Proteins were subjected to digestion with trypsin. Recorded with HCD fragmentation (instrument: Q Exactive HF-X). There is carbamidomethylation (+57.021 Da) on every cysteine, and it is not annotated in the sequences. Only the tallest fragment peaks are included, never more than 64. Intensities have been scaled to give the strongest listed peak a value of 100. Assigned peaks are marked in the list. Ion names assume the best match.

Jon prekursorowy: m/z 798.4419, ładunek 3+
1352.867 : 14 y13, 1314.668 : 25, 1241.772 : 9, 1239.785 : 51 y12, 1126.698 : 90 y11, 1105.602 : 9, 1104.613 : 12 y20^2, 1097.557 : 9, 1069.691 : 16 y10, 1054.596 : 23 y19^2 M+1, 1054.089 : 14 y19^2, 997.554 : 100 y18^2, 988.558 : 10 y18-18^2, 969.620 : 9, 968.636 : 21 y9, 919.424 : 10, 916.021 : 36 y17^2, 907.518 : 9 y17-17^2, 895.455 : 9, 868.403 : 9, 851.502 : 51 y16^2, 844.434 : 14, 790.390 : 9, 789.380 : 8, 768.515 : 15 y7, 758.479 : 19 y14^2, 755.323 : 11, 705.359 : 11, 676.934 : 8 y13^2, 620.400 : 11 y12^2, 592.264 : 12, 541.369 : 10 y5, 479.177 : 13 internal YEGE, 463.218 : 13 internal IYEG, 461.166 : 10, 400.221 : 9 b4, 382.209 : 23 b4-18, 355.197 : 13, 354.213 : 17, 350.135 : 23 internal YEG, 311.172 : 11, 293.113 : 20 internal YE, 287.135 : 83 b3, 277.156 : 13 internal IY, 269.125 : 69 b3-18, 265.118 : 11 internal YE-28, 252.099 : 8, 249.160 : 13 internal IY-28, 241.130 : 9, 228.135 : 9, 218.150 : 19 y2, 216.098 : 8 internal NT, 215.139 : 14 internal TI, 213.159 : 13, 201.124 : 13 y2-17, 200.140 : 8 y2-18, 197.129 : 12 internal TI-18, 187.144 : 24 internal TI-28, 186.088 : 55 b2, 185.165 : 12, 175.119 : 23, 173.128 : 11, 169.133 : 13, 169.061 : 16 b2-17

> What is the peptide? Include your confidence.
ANTIYEGEYLLGTSIARPLIAK (0.99)

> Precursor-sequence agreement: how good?
+1.5 ppm, based on a calculated m/z of 798.4407.